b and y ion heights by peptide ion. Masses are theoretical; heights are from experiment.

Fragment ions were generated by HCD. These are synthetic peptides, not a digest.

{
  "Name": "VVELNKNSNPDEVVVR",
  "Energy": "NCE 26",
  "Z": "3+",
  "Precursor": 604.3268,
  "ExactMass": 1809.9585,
  "mz_array": [175.119,199.144,274.187,328.187,342.208,373.256,407.227,441.271,442.745,464.248,472.324,499.767,555.314,601.367,605.807,628.833,670.328,683.409,685.855,716.394,719.862,742.397,797.452,806.918,813.446,856.452,884.484,927.489,998.527,1014.521,1128.564],
  "intensity_array": [3.6,34.6,2.6,9.8,0.7,8.1,41.1,2.0,1.2,1.2,7.6,1.5,1.2,11.7,1.4,4.6,1.3,0.5,17.1,7.8,0.4,22.9,1.9,100.0,48.3,14.8,4.4,2.6,11.0,3.6,5.6],
  "ion": ["y1","b2","y2","b3","b6 2+","y3","y7 2+","b4","b8 2+","y8 2+","y4","b9 2+","b5","y5","b11 2+","y11 2+","b12 2+","b6","y12 2+","y6","b13 2+","y13 2+","b7","y14 2+","y7","y15 2+","b8","y8","b9","y9","y10"]
}

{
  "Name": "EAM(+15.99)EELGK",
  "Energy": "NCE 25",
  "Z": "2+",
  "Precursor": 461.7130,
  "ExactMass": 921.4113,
  "mz_array": [147.113,201.087,204.134,317.218,348.122,361.673,397.192,446.261,575.304,722.339,776.313],
  "intensity_array": [26.8,3.7,100.0,45.6,2.3,50.5,13.2,33.9,72.3,31.8,2.1],
  "ion": ["y1","b2","y2","y3","b3","y6 2+","y7 2+","y4","y5","y6","b7"]
}

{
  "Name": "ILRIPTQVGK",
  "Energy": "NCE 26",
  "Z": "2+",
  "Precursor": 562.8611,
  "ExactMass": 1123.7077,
  "mz_array": [147.113,204.134,227.175,303.203,383.277,411.763,431.261,449.777,461.298,489.808,496.361,506.319,532.309,593.413,629.362,694.461,742.446,822.520,898.547,921.588,978.609],
  "intensity_array": [48.3,97.7,5.6,46.8,17.7,13.6,7.0,6.9,11.7,12.0,22.9,10.6,11.3,5.8,28.5,16.1,16.1,89.7,10.1,100.0,52.4],
  "ion": ["y1","y2","b2","y3","b3","b7 2+","y4","y8 2+","b8 2+","b9 2+","b4","y9 2+","y5","b5","y6","b6","y7","b7","y8","b8","b9"]
}

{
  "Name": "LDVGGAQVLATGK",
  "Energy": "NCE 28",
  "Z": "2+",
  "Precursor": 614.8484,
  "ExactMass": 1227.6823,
  "mz_array": [147.113,204.134,229.118,305.182,328.187,358.719,376.219,385.208,422.748,442.230,451.259,489.303,500.793,513.267,558.306,588.372,641.325,716.430,740.394,787.467,844.489,853.478,901.510,924.515,1000.579,1115.605],
  "intensity_array": [4.7,13.9,61.0,18.0,14.5,1.6,23.4,6.8,1.1,2.5,3.3,18.4,46.7,5.2,3.1,16.2,5.1,18.9,6.3,11.0,31.6,2.2,100.0,1.6,25.7,13.7],
  "ion": ["y1","y2","b2","y3","b3","y7 2+","y4","b4","y9 2+","b5","y10 2+","y5","y11 2+","b6","y12 2+","y6","b7","y7","b8","y8","y9","b9","y10","b10","y11","y12"]
}

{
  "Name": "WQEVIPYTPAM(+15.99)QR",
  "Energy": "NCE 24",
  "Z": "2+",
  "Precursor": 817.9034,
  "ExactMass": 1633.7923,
  "mz_array": [175.119,303.178,315.145,444.188,450.213,490.237,521.250,543.256,546.779,618.303,656.340,660.834,719.350,724.864,753.393,882.414,916.456,979.467,1017.504,1092.551,1191.619,1320.662,1448.720],
  "intensity_array": [0.3,0.3,16.9,14.8,0.3,2.3,0.1,23.5,1.1,7.1,17.9,0.1,3.3,0.5,0.4,1.8,4.1,100.0,1.3,14.6,4.8,8.4,0.2],
  "ion": ["y1","y2","b2","b3","y3","y8 2+","y4","b4","y9 2+","y5","b5","y11 2+","y6","y12 2+","b6","y7","b7","y8","b8","y9","y10","y11","y12"]
}

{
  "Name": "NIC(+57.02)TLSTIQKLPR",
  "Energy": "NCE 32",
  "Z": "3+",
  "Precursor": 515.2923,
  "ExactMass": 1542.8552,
  "mz_array": [175.119,228.134,272.172,321.208,377.750,385.256,388.165,428.274,471.790,513.351,528.332,578.856,641.409,658.871,685.379,715.413,754.493,855.541,942.573,1055.657,1156.705],
  "intensity_array": [8.7,23.1,32.8,1.6,2.9,21.4,4.2,5.1,27.0,21.2,24.3,38.5,35.8,100.0,7.5,2.7,16.3,21.8,51.0,19.6,4.2],
  "ion": ["y1","b2","y2","y5 2+","y6 2+","y3","b3","y7 2+","y8 2+","y4","y9 2+","y10 2+","y5","y11 2+","b12 2+","y12 2+","y6","y7","y8","y9","y10"]
}

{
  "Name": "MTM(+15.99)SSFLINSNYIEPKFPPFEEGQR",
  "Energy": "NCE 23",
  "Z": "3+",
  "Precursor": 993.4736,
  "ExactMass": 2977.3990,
  "mz_array": [233.095,360.199,380.131,467.163,480.233,554.195,666.341,701.263,730.862,765.353,814.347,862.405,868.936,925.957,927.431,959.458,969.473,1026.495,1083.037,1106.526,1139.579,1213.113,1256.629,1300.145,1331.674,1373.663,1460.717],
  "intensity_array": [9.1,5.6,13.1,12.2,9.1,10.8,41.6,7.6,12.1,4.1,13.8,4.5,7.3,7.1,13.2,47.8,26.9,100.0,94.1,11.7,78.1,83.9,35.8,55.4,23.6,12.6,5.4],
  "ion": ["b2","y3","b3","b4","y8 2+","b5","y11 2+","b6","y12 2+","y6","b7","y7","y14 2+","y15 2+","b8","y8","y16 2+","y17 2+","y18 2+","y9","y19 2+","y20 2+","y21 2+","y22 2+","y11","y23 2+","y12"]
}

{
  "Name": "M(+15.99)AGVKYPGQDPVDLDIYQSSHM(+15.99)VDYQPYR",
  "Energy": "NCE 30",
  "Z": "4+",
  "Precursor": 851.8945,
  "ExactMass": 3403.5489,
  "mz_array": [175.119,219.080,276.101,375.170,435.235,474.734,503.265,532.247,563.294,580.774,612.777,630.308,656.293,666.328,687.822,699.809,726.357,763.838,781.363,819.706,820.402,841.384,845.370,901.912,913.750,940.452,948.461,959.425,1015.967,1047.496,1063.488,1073.481,1087.488,1091.012,1123.015,1171.542,1224.547,1229.055,1311.579,1370.121,1398.611],
  "intensity_array": [15.2,54.0,16.4,28.2,50.0,8.6,11.4,49.0,12.6,31.2,12.5,5.8,10.7,50.9,13.9,14.7,57.7,8.7,55.8,8.0,29.2,24.1,63.8,27.7,11.8,22.4,19.7,56.8,37.7,5.1,86.4,100.0,13.5,9.3,28.0,58.5,8.2,14.0,10.2,9.7,17.2],
  "ion": ["y1","b2","b3","b4","y3","b9 2+","b5","b10 2+","y4","b11 2+","y9 2+","b12 2+","y10 2+","b6","b13 2+","y11 2+","y5","y12 2+","y19 3+","y20 3+","b8","y6","y13 2+","y14 2+","y23 3+","y7","b9","y15 2+","y16 2+","b19 2+","b10","y17 2+","y8","b20 2+","y18 2+","y19 2+","y9","y20 2+","y10","y23 2+","y11"]
}

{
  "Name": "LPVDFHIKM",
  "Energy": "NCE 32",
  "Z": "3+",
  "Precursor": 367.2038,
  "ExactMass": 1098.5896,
  "mz_array": [150.058,211.144,264.652,278.153,338.186,391.237,395.699,445.234,528.296,675.365,709.367,790.392,889.460],
  "intensity_array": [31.5,7.0,15.2,100.0,22.4,20.7,17.9,22.8,38.3,31.1,10.5,54.1,24.9],
  "ion": ["y1","b2","y4 2+","y2","y5 2+","y3","y6 2+","y7 2+","y4","y5","b6","y6","y7"]
}

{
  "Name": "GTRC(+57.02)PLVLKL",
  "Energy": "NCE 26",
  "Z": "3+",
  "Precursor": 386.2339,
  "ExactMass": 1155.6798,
  "mz_array": [132.102,159.076,187.144,236.678,238.108,260.197,286.634,315.178,341.747,343.176,373.281,392.710,472.349,475.208,499.813,572.261,585.433,682.486,685.345,784.413,897.497],
  "intensity_array": [27.3,4.5,1.6,5.1,12.2,99.2,100.0,11.7,8.2,24.3,57.0,3.4,99.6,85.4,8.7,3.9,13.9,6.2,45.7,5.6,3.5],
  "ion": ["y1","b2","y3 2+","y4 2+","b4 2+","y2","b5 2+","b3","y6 2+","b6 2+","y3","b7 2+","y4","b4","y8 2+","b5","y5","y6","b6","b7","b8"]
}

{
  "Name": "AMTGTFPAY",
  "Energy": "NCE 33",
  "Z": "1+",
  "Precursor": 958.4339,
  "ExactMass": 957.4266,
  "mz_array": [182.081,203.085,253.118,304.133,350.171,462.202,497.239,609.270,756.356],
  "intensity_array": [3.7,7.4,13.7,5.5,100.0,6.7,26.2,4.7,0.9],
  "ion": ["y1","b2","y2","b3","y3","b5","y4","b6","y7"]
}

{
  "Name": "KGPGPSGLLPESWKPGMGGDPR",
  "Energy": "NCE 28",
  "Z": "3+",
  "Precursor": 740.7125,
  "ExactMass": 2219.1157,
  "mz_array": [175.119,272.172,340.198,393.682,560.803,594.285,653.843,694.388,707.333,766.417,786.356,807.472,860.448,914.451,917.469,969.481,974.983,1033.568,1120.600,1306.679,1434.774],
  "intensity_array": [2.5,100.0,0.6,0.7,1.0,0.7,1.0,2.1,1.7,2.0,19.7,8.4,1.6,1.4,0.9,1.4,91.9,3.5,3.5,7.1,6.6],
  "ion": ["y1","y2","b4","y8 2+","b12 2+","y11 2+","b13 2+","b8","y13 2+","b15 2+","y8","b9","b17 2+","y9","b19 2+","y19 2+","b20 2+","b11","b12","b13","b14"]
}